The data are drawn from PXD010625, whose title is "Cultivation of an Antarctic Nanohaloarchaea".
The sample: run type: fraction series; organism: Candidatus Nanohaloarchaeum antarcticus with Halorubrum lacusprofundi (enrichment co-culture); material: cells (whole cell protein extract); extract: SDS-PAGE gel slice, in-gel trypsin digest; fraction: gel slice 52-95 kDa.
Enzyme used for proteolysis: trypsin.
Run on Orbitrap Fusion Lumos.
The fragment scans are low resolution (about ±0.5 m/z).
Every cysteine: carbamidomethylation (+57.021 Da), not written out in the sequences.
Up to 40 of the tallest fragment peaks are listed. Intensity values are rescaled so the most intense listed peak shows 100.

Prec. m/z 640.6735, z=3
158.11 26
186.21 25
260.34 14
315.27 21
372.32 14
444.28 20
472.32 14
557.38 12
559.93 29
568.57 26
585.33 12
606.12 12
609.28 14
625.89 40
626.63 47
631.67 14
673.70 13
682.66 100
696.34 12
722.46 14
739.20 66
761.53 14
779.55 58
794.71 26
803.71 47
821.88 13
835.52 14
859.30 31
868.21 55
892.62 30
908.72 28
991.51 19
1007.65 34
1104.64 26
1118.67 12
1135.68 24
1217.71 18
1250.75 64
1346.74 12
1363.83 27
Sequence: NAEDLLEQDIHPTAIIK
Confidence in the match: near certain, 99%
Modifications: none
Molecular formula: C84H138N22O29
Intensity explained: 47%
Bonds covered: 8 of 16
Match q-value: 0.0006
Observed mass: 1918.999 Da
Order not shown by the fragments: N1-A2, D4-E7, H11-T13, A14-I15, I16-K17
Assignments: [(158.11, "a2"), (186.21, "b2"), (260.34, "y2"), (315.27, "b3"), (444.28, "y4"), (568.57, "y10++"), (739.20, "b13++"), (761.53, "y7-H2O"), (779.55, "y7"), (794.71, "y14-H2O++"), (803.71, "y14++"), (821.88, "b15-H2O++"), (868.21, "y15++"), (892.62, "y8"), (1007.65, "y9"), (1118.67, "y10-NH3"), (1135.68, "y10")]